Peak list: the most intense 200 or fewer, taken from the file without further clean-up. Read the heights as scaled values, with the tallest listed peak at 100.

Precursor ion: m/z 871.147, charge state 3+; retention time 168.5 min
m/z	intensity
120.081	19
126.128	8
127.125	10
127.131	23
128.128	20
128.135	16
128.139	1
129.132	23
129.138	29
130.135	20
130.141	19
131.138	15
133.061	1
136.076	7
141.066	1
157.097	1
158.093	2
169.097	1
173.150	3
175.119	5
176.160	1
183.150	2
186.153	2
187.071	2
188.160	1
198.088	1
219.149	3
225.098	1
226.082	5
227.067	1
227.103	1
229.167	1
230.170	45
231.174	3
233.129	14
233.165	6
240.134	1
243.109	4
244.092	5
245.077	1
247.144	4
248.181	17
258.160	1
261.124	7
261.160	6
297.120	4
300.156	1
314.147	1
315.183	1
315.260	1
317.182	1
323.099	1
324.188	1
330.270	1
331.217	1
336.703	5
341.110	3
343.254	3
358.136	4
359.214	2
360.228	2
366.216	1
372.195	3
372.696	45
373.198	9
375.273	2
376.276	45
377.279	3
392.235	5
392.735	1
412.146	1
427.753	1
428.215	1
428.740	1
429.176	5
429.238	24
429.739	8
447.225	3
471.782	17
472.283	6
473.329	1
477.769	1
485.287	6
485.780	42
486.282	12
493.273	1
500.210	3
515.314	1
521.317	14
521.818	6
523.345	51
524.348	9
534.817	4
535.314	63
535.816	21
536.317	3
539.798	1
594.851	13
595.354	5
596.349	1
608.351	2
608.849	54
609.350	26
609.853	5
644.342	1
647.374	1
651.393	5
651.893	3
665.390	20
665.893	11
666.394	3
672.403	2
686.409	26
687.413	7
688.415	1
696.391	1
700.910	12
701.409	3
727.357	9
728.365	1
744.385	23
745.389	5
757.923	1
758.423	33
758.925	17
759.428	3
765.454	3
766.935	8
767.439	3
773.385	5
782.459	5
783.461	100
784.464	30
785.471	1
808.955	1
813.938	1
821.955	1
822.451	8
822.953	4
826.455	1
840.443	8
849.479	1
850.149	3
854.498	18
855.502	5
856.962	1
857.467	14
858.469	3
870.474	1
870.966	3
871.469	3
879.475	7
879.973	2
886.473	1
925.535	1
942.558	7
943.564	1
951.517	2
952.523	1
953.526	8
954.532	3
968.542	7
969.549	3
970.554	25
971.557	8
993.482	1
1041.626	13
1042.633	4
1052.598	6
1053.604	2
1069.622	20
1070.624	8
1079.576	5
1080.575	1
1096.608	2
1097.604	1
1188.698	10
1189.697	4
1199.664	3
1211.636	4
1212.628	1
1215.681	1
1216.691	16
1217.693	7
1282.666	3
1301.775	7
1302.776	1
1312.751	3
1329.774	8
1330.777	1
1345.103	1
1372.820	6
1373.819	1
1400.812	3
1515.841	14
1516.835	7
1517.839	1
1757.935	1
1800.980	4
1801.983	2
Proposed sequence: (tmt)-ERNDLIVFLADQNAPYFK(tmt)
Probability correct: 99%
Molecular formula: C115[13C]8H189N27[15N]2O33; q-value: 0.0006; Observed mass: 2610.419 Da; Order not shown by the fragments: none
Marked peaks: 120.081 is immonium F | 126.128 is reporter | 127.125 is reporter | 127.131 is reporter | 128.128 is reporter | 128.135 is reporter | 128.139 is reporter | 129.132 is reporter | 129.138 is reporter | 130.135 is reporter | 130.141 is reporter | 131.138 is reporter | 136.076 is immonium Y | 169.097 is internal AP | 187.071 is internal AD | 219.149 is internal VF-CO | 230.170 is intact tag | 231.174 is intact tag isotope | 233.129 is internal PY-CO | 233.165 is internal FL-CO | 243.109 is internal QN | 244.092 is internal DQ | 247.144 is internal VF | 258.160 is b2++ | 261.124 is internal PY | 261.160 is internal FL | 300.156 is internal LAD | 314.147 is internal QNA | 315.183 is b3++ | 331.217 is a1 | 358.136 is internal DQN | 359.214 is b1 | 360.228 is internal IVF | 372.696 is b4++ | 373.198 is b4++ isotope | 376.276 is y1 | 377.279 is y1 isotope | 392.235 is y4++ | 392.735 is y4++ isotope | 427.753 is y5++ | 428.215 is internal LADQ | 429.176 is internal ADQN | 429.238 is b5++ | 429.739 is b5++ isotope | 447.225 is internal FLAD | 485.780 is b6++ | 486.282 is b6++ isotope | 515.314 is b2 | 523.345 is y2 | 524.348 is y2 isotope | 535.314 is b7++ | 535.816 is b7++ isotope | 536.317 is b7++ 2nd isotope | 608.849 is b8++ | 609.350 is b8++ isotope | 609.853 is b8++ 2nd isotope | 665.390 is b9++ | 665.893 is b9++ isotope | 666.394 is b9++ 2nd isotope | 686.409 is y3 | 687.413 is y3 isotope | 688.415 is y3 2nd isotope | 700.910 is b10++ | 701.409 is b10++ isotope | 727.357 is b4-NH3 | 728.365 is b4-NH3 isotope | 744.385 is b4 | 745.389 is b4 isotope | 758.423 is b11++ | 758.925 is b11++ isotope | 759.428 is b11++ 2nd isotope | 765.454 is y4-H2O | 783.461 is y4 | 784.464 is y4 isotope | 785.471 is y4 2nd isotope | 813.938 is b12-NH3++ | 822.451 is b12++ | 822.953 is b12++ isotope | 840.443 is b5-NH3 | 854.498 is y5 | 855.502 is y5 isotope | 857.467 is b5 | 858.469 is b5 isotope | 879.475 is b13++ | 879.973 is b13++ isotope | 942.558 is a6 | 943.564 is a6 isotope | 951.517 is y6-NH3 | 952.523 is y6-NH3 isotope | 953.526 is b6-NH3 | 954.532 is b6-NH3 isotope | 968.542 is y6 | 969.549 is y6 isotope | 970.554 is b6 | 971.557 is b6 isotope | 1041.626 is a7 | 1042.633 is a7 isotope | 1052.598 is b7-NH3 | 1053.604 is b7-NH3 isotope | 1069.622 is b7 | 1070.624 is b7 isotope | 1079.576 is y7-NH3 | 1080.575 is y7-NH3 isotope | 1096.608 is y7 | 1097.604 is y7 isotope | 1188.698 is a8 | 1189.697 is a8 isotope | 1199.664 is b8-NH3 | 1211.636 is y8 | 1216.691 is b8 | 1217.693 is b8 isotope | 1282.666 is y9 | 1301.775 is a9 | 1302.776 is a9 isotope | 1312.751 is b9-NH3 | 1329.774 is b9 | 1330.777 is b9 isotope | 1372.820 is a10 | 1373.819 is a10 isotope | 1400.812 is b10 | 1515.841 is b11 | 1516.835 is b11 isotope | 1517.839 is b11 2nd isotope | 1757.935 is b13

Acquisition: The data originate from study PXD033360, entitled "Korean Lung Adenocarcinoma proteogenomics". This sample is of Homo sapiens origin. The protease here was trypsin. How were the spectra acquired? On Q Exactive, using HCD.